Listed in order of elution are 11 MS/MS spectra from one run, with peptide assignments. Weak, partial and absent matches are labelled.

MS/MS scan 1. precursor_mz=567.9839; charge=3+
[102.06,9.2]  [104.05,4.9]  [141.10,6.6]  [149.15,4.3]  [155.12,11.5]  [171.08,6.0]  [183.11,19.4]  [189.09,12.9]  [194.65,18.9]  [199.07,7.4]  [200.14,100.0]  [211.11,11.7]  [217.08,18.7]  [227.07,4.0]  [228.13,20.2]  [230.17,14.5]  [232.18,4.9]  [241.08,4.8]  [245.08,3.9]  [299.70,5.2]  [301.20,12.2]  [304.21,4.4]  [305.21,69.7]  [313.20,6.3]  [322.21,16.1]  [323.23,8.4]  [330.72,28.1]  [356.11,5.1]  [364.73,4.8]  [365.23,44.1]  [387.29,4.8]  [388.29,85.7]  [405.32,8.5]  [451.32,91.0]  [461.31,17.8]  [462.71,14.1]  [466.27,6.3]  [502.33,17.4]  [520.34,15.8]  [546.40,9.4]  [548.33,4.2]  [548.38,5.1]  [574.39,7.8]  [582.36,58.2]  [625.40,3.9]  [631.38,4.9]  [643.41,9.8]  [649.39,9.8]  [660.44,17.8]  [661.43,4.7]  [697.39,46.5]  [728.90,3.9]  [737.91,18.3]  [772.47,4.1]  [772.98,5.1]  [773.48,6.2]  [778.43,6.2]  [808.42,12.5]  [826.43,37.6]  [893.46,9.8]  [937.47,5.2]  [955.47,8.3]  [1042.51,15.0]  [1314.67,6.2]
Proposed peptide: NLK(tmtpro)SEEDMK(tmtpro) [very high]
PTMs: a TMTpro tag on K3 and a TMTpro tag on K9; Elemental formula: C60[13C]14H126N14[15N]4O24S; Intensity explained: 65%; Bonds covered: 7 of 8; Precursor neutral mass: 1700.930 Da
Marked peaks: {"imm. E": 102.06, "imm. M": 104.05, "internal-SE-CO": 189.09, "internal-SE-H2O": 199.07, "a2": 200.14, "b2-NH3": 211.11, "internal-SE": 217.08, "internal-ED-H2O": 227.07, "b2": 228.13, "internal-ED": 245.08, "intact tag": 305.21, "b3-NH3^2": 322.21, "b3^2": 330.72, "y1": 451.32, "internal-K(tmtpro)S-H2O": 502.33, "internal-K(tmtpro)S": 520.34, "internal-LK(tmtpro)": 546.40, "y2": 582.36, "internal-K(tmtpro)SE-H2O": 631.38, "b3-NH3": 643.41, "internal-K(tmtpro)SE": 649.39, "b3": 660.44, "y3": 697.39, "y7-H2O^2": 728.90, "y7^2": 737.91, "internal-K(tmtpro)SEE": 778.43, "y4-H2O": 808.42, "y4": 826.43, "y5-H2O": 937.47, "y5": 955.47, "y6": 1042.51}

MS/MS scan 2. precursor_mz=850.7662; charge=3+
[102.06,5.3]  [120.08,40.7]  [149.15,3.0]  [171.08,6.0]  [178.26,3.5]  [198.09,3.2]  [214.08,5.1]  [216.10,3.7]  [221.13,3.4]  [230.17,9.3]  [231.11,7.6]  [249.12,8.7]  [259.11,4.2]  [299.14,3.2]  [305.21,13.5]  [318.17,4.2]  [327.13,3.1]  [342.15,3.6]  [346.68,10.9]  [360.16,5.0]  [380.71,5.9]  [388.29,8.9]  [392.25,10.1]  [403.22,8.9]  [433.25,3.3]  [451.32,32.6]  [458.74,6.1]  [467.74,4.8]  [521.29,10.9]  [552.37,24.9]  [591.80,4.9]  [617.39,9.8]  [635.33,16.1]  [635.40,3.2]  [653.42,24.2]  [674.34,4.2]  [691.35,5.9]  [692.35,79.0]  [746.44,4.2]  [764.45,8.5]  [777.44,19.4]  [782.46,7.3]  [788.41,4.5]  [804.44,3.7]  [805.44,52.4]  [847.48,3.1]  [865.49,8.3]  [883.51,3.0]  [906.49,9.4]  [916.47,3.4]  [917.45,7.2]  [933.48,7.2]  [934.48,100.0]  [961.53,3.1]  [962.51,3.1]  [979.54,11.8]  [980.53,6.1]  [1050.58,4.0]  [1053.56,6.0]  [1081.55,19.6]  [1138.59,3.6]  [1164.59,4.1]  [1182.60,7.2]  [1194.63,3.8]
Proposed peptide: no confident match
Precursor neutral mass: 2549.277 Da

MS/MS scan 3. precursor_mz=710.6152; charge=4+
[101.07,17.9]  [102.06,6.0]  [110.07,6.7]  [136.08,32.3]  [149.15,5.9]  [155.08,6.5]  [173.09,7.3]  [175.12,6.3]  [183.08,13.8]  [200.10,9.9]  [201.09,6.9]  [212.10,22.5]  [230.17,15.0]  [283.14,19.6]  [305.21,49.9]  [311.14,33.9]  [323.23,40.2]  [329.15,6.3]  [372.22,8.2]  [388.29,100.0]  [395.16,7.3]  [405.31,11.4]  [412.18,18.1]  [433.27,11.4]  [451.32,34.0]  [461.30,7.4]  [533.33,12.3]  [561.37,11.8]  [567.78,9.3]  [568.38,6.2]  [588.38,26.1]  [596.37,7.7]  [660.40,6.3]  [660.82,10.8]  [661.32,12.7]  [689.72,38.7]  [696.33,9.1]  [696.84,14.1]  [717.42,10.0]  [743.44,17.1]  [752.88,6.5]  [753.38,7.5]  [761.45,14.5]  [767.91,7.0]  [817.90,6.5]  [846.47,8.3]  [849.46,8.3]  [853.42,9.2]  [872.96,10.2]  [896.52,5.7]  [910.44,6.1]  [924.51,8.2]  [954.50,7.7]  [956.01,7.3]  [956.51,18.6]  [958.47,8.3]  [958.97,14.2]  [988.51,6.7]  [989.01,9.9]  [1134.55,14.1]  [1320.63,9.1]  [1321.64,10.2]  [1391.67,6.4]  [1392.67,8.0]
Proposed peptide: EAQK(tmtpro)YPNAELAWC(cam)QEEHK(tmtpro) [very high]
PTMs: a TMTpro tag on K4, carbamidomethylation on C13 and a TMTpro tag on K18; Elemental formula: C113[13C]14H193N29[15N]4O38S; Intensity explained: 56%; Bonds covered: 12 of 17; Precursor neutral mass: 2838.432 Da
Marked peaks: {"imm. Q": 101.07, "a1": 102.06, "imm. H": 110.07, "imm. Y": 136.08, "a2": 173.09, "b2-H2O": 183.08, "b2": 201.09, "internal-PNA": 283.14, "intact tag": 305.21, "b3-H2O": 311.14, "b3": 329.15, "b4-H2O^2": 372.22, "internal-PNAE": 412.18, "y1": 451.32, "y6^2": 567.78, "y2": 588.38, "y7^2": 660.82, "y7^2 isotope": 661.32, "y8^2": 696.33, "y8^2 isotope": 696.84, "y3": 717.42, "b4-H2O": 743.44, "y9^2": 752.88, "y9^2 isotope": 753.38, "b4": 761.45, "y4": 846.47, "a5": 896.52, "b5": 924.51, "y5-H2O": 956.51, "y13^2": 958.47, "y13^2 isotope": 958.97, "y6": 1134.55, "y7": 1320.63, "y7 isotope": 1321.64, "y8": 1391.67, "y8 isotope": 1392.67}

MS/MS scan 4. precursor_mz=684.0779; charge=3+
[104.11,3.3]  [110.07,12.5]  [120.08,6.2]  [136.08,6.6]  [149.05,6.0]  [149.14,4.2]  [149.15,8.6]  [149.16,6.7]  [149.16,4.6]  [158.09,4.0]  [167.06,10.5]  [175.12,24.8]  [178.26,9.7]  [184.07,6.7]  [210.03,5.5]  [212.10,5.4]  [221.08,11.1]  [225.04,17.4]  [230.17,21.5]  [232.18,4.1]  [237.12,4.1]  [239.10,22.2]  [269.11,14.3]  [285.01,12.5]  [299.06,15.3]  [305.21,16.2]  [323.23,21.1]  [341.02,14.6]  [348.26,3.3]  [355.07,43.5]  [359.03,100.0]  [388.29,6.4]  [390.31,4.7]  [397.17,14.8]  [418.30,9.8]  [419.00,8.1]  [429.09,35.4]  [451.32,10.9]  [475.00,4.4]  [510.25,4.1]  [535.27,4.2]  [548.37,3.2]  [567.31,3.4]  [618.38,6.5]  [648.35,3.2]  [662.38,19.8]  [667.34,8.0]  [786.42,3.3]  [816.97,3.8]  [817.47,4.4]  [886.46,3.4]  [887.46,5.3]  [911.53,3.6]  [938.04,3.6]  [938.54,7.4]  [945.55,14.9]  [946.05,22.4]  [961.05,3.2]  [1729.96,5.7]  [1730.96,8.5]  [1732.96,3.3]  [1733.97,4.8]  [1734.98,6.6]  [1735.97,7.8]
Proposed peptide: (tmtpro)-LAELK(tmtpro)THIC(cam)VTR as its M+1 isotope [high]
PTMs: a TMTpro tag on the N-terminus, a TMTpro tag on K5 and carbamidomethylation on C9; Elemental formula: C78[13C]14H159N21[15N]4O24S; Intensity explained: 13%; Bonds covered: 6 of 11; Precursor neutral mass: 2049.212 Da (M+1 peak)
Marked peaks: {"imm. H": 110.07, "y1-NH3": 158.09, "y1": 175.12, "intact tag": 305.21, "a1": 390.31, "b1": 418.30, "y4": 535.27, "b3": 618.38, "y5": 648.35, "y7": 886.46, "y7 isotope": 887.46}

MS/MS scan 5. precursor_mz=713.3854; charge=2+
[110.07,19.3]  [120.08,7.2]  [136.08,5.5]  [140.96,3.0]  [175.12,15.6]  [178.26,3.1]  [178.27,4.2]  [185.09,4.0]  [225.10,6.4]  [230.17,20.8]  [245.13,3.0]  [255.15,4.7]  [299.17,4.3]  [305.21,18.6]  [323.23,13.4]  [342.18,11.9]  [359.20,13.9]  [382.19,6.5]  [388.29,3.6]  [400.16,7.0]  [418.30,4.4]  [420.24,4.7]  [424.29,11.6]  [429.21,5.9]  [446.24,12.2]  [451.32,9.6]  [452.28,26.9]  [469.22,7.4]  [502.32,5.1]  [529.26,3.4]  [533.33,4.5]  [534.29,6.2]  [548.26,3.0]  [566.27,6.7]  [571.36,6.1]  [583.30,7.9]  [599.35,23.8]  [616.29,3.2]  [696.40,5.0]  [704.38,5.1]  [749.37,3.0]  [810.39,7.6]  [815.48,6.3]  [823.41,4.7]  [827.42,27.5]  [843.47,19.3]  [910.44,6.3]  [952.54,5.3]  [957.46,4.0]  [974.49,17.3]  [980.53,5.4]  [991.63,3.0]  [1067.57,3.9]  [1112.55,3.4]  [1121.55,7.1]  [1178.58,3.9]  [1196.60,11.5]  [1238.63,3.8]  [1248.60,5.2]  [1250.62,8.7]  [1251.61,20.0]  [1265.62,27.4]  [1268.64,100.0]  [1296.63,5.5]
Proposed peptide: (tmtpro)-FFPFHSPSR [very high]
PTMs: a TMTpro tag on the N-terminus; Elemental formula: C63[13C]7H97N15[15N]2O15; Intensity explained: 50%; Bonds covered: 6 of 8; Precursor neutral mass: 1424.756 Da; Cleavage: one end was not made by the enzyme
Marked peaks: {"imm. H": 110.07, "imm. F": 120.08, "y1": 175.12, "internal-SP": 185.09, "internal-HS": 225.10, "y2-NH3": 245.13, "intact tag": 305.21, "y3-NH3": 342.18, "y3": 359.20, "internal-PFH": 382.19, "a1": 424.29, "y4-NH3": 429.21, "y4": 446.24, "b1": 452.28, "internal-PFHS": 469.22, "internal-FPFH": 529.26, "b6^2": 534.29, "y5-NH3": 566.27, "a2": 571.36, "y5": 583.30, "b2": 599.35, "prec-H2O^2": 704.38, "y7-NH3": 810.39, "a4": 815.48, "y7": 827.42, "b4": 843.47, "a5": 952.54, "y8-NH3": 957.46, "y8": 974.49, "b5": 980.53, "b6": 1067.57}

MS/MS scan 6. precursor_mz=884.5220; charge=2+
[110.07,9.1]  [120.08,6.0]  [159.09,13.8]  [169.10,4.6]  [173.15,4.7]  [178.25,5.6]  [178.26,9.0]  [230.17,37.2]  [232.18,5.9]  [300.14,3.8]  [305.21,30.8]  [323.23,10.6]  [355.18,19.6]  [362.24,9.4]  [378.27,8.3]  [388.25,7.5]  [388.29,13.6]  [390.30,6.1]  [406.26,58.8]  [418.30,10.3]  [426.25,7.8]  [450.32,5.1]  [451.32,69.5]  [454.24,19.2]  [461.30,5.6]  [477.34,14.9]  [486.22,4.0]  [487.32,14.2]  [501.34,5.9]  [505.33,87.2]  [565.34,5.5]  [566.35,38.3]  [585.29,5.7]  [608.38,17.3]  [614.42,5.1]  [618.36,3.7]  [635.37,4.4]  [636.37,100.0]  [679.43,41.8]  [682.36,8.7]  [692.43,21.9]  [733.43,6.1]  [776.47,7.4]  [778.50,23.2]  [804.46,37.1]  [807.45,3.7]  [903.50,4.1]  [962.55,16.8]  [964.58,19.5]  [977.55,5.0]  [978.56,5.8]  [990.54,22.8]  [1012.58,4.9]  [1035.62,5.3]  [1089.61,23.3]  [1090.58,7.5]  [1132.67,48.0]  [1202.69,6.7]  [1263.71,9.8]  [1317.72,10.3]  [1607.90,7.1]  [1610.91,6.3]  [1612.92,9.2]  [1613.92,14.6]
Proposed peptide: (tmtpro)-TVMPAWVIDK(tmtpro) [very high]
PTMs: a TMTpro tag on the N-terminus and a TMTpro tag on K10; Elemental formula: C70[13C]14H136N14[15N]4O20S; Intensity explained: 75%; Bonds covered: 9 of 9; Precursor neutral mass: 1767.029 Da; Cleavage: one end was not made by the enzyme
Marked peaks: {"imm. W": 159.09, "internal-PA": 169.10, "internal-MPA": 300.14, "intact tag": 305.21, "internal-PAW": 355.18, "a1": 378.27, "b1": 406.26, "y1": 451.32, "internal-PAWV": 454.24, "a2": 477.34, "internal-MPAW": 486.22, "b2-H2O": 487.32, "b2": 505.33, "y2": 566.35, "a3": 608.38, "b3-H2O": 618.36, "b3": 636.37, "y3": 679.43, "internal-PAWVID": 682.36, "b4": 733.43, "a5": 776.47, "y4": 778.50, "b5": 804.46, "a6": 962.55, "y5": 964.58, "b6": 990.54, "y6": 1035.62, "b7": 1089.61, "y7": 1132.67, "b8": 1202.69, "y8": 1263.71, "b9": 1317.72}

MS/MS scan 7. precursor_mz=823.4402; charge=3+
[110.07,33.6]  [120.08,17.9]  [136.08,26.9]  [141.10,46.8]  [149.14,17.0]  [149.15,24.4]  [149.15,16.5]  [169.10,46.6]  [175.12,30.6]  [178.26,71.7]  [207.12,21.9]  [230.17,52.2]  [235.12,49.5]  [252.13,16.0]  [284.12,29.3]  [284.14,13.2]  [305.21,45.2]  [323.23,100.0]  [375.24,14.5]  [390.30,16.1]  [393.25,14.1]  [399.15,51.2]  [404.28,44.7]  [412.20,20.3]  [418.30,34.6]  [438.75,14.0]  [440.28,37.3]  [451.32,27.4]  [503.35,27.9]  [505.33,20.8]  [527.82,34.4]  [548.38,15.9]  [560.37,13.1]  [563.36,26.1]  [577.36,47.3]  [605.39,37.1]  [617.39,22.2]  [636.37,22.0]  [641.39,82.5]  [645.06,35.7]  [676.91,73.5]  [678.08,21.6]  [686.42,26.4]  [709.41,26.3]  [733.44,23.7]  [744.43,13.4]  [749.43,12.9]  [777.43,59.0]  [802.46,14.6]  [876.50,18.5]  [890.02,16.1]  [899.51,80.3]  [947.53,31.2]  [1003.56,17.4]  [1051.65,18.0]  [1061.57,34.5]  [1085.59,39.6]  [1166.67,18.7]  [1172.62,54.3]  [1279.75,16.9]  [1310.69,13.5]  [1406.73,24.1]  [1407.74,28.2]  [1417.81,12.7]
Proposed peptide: (tmtpro)-VVGGC(cam)VANPHSWPWQISLR as its M+1 isotope [very high]
PTMs: a TMTpro tag on the N-terminus and carbamidomethylation on C5; Elemental formula: C106[13C]7H172N30[15N]2O28S; Intensity explained: 32%; Bonds covered: 14 of 18; Precursor neutral mass: 2467.299 Da (M+1 peak)
Marked peaks: {"imm. H": 110.07, "y1": 175.12, "intact tag": 305.21, "y3": 375.24, "b1": 404.28, "internal-PWQ": 412.20, "b2": 503.35, "b3": 560.37, "b4": 617.39, "a5": 749.43, "b5": 777.43, "y6": 802.46, "b6": 876.50, "y7": 899.51, "b7": 947.53, "b8": 1061.57, "y8": 1085.59, "y9": 1172.62, "y11": 1406.73, "y11 isotope": 1407.74}

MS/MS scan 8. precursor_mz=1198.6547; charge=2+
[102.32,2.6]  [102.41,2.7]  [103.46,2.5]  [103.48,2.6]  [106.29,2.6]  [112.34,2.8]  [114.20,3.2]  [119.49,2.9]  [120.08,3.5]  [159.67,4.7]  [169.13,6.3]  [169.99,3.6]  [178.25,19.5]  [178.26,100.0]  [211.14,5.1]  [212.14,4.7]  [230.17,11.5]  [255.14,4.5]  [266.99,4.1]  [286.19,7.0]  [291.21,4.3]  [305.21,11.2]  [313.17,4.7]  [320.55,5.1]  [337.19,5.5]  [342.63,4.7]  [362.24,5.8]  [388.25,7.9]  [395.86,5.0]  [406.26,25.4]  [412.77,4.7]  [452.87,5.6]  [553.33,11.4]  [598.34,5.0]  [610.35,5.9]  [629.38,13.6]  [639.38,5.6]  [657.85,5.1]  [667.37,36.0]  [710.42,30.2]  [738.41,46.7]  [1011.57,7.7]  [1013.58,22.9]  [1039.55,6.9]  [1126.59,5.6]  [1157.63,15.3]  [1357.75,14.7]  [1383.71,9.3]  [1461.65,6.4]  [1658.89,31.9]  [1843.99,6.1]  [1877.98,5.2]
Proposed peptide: (tmtpro)-TFGGAPGFSLGSPLSSPVFPR(me) [high]
PTMs: a TMTpro tag on the N-terminus and methylation on R21; Elemental formula: C106[13C]7H171N25[15N]2O30; Intensity explained: 53%; Bonds covered: 11 of 20; Precursor neutral mass: 2395.295 Da
Marked peaks: {"imm. F": 120.08, "internal-PL": 211.14, "y2": 286.19, "intact tag": 305.21, "b1": 406.26, "b2": 553.33, "b3": 610.35, "y5": 629.38, "a4": 639.38, "b4": 667.37, "a5": 710.42, "b5": 738.41, "y9": 1013.58, "b8": 1039.55, "b9": 1126.59, "y11": 1157.63, "y13": 1357.75, "b12": 1383.71, "y16": 1658.89}

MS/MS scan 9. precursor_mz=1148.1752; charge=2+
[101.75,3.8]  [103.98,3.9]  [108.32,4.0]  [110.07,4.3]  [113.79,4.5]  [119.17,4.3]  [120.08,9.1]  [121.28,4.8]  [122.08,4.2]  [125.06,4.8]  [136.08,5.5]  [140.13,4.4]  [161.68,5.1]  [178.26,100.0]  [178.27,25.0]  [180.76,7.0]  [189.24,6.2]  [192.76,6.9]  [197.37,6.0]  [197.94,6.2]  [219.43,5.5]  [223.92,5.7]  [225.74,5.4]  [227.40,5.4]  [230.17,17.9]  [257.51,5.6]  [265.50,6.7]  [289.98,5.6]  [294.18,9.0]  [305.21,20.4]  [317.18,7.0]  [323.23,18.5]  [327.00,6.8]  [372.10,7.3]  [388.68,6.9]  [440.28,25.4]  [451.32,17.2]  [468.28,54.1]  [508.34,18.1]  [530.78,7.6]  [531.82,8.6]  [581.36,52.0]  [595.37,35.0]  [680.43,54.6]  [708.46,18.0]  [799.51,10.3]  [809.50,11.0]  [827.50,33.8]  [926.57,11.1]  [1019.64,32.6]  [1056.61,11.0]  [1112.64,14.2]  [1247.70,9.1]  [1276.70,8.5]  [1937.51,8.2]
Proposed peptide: (tmtpro)-YIVFVEGYPLTISGK(tmtpro) as its M+1 isotope [very high]
PTMs: a TMTpro tag on the N-terminus and a TMTpro tag on K15; Elemental formula: C98[13C]14H174N18[15N]4O28; Intensity explained: 53%; Bonds covered: 12 of 14; Precursor neutral mass: 2294.336 Da (M+1 peak)
Marked peaks: {"imm. F": 120.08, "imm. Y": 136.08, "intact tag": 305.21, "a1": 440.28, "y1": 451.32, "b1": 468.28, "y2": 508.34, "b2": 581.36, "y3": 595.37, "b3": 680.43, "y4": 708.46, "a4": 799.51, "y5": 809.50, "b4": 827.50, "b5": 926.57, "y7": 1019.64, "b7": 1112.64}

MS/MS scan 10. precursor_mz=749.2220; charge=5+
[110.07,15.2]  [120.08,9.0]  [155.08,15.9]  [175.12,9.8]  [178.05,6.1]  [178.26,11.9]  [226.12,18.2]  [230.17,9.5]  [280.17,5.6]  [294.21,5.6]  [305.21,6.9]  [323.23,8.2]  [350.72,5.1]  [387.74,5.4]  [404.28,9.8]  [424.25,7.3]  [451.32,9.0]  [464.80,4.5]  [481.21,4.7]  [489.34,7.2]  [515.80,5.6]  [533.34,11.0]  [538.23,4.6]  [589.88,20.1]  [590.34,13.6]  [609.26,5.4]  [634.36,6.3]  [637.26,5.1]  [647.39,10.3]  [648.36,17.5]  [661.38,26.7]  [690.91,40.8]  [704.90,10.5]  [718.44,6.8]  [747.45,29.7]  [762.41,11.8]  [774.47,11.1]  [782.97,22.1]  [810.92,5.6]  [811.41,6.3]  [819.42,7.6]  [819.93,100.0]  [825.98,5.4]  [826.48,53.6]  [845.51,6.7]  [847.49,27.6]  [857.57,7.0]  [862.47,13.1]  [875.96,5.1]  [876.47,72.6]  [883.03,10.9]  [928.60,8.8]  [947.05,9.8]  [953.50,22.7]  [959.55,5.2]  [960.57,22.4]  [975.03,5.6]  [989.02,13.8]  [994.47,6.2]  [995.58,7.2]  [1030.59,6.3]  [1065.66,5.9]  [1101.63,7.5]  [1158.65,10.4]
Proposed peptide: (tmtpro)-VADALANAAGHLDDLPGALSALSDLHAHK(tmtpro)LR as its M+1 isotope [very high]
PTMs: a TMTpro tag on the N-terminus and a TMTpro tag on K29; Elemental formula: C152[13C]14H272N44[15N]4O49; Intensity explained: 74%; Bonds covered: 26 of 30; Precursor neutral mass: 3741.074 Da (M+1 peak)
Marked peaks: {"imm. H": 110.07, "internal-PG": 155.08, "y1": 175.12, "internal-PGA": 226.12, "intact tag": 305.21, "b1": 404.28, "y5^2": 464.80, "internal-HLDD": 481.21, "y6^2": 533.34, "y7^2": 589.88, "y8^2": 647.39, "b11^2": 648.36, "b4": 661.38, "y9^2": 690.91, "b12^2": 704.90, "y10^2": 747.45, "b13^2": 762.41, "b5": 774.47, "y11^2": 782.97, "b14-H2O^2": 810.92, "b14-NH3^2": 811.41, "b14^2": 819.93, "y12^2": 826.48, "b6": 845.51, "y4": 857.57, "b15^2": 876.47, "y13^2": 883.03, "y5": 928.60, "y15^2": 947.05, "b17^2": 953.50, "b7": 959.55, "b18^2": 989.02, "y16^2": 995.58, "b8": 1030.59, "y6": 1065.66, "b9": 1101.63, "b10": 1158.65}

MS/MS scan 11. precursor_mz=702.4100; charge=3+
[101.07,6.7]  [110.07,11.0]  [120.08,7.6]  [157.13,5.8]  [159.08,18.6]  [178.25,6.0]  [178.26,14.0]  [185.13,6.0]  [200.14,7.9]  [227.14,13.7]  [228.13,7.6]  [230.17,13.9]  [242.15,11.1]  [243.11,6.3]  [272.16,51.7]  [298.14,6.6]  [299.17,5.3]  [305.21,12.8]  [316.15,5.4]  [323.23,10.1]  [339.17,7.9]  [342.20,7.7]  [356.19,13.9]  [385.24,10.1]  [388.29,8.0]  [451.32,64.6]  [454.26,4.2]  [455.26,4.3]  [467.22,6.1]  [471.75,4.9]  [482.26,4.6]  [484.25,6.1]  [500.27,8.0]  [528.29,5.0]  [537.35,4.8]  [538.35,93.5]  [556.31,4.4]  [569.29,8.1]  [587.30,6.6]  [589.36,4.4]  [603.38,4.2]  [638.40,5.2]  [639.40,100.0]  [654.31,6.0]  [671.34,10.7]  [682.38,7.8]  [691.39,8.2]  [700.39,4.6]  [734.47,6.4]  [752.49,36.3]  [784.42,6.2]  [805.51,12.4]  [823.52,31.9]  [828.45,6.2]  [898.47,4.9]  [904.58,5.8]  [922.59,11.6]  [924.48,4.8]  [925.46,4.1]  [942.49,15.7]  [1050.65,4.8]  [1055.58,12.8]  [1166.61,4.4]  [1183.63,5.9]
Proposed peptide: SALLDSIQNLQVALTSK(tmtpro) [very high]
PTMs: a TMTpro tag on K17; Elemental formula: C86[13C]7H162N22[15N]2O30; Intensity explained: 79%; Bonds covered: 15 of 16; Precursor neutral mass: 2104.208 Da
Marked peaks: {"imm. Q": 101.07, "internal-AL-CO": 157.13, "b2": 159.08, "internal-AL": 185.13, "internal-NL-CO": 200.14, "internal-NL": 228.13, "internal-IQ": 242.15, "internal-QN": 243.11, "b3": 272.16, "internal-LDS-H2O": 298.14, "internal-QVA": 299.17, "intact tag": 305.21, "internal-LDS": 316.15, "internal-LLD": 342.20, "internal-IQN": 356.19, "b4": 385.24, "y1": 451.32, "internal-NLQV": 455.26, "b5-H2O": 482.26, "internal-QNLQ": 484.25, "b5": 500.27, "y2": 538.35, "b6-H2O": 569.29, "b6": 587.30, "y3": 639.40, "b7-H2O": 682.38, "b7": 700.39, "y4-H2O": 734.47, "y4": 752.49, "y5-H2O": 805.51, "y5": 823.52, "b8": 828.45, "y6-H2O": 904.58, "y6": 922.59, "b9-H2O": 924.48, "b9-NH3": 925.46, "b9": 942.49, "y7": 1050.65, "b10": 1055.58, "b11-NH3": 1166.61, "b11": 1183.63}

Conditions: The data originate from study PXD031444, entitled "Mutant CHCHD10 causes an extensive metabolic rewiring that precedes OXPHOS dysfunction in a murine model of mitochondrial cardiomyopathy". The origin of the sample is Mus musculus. Sample details: material: heart. Peptides were produced with trypsin as the protease. The mass spectrometer used was Orbitrap Fusion Lumos, with HCD as the fragmentation method.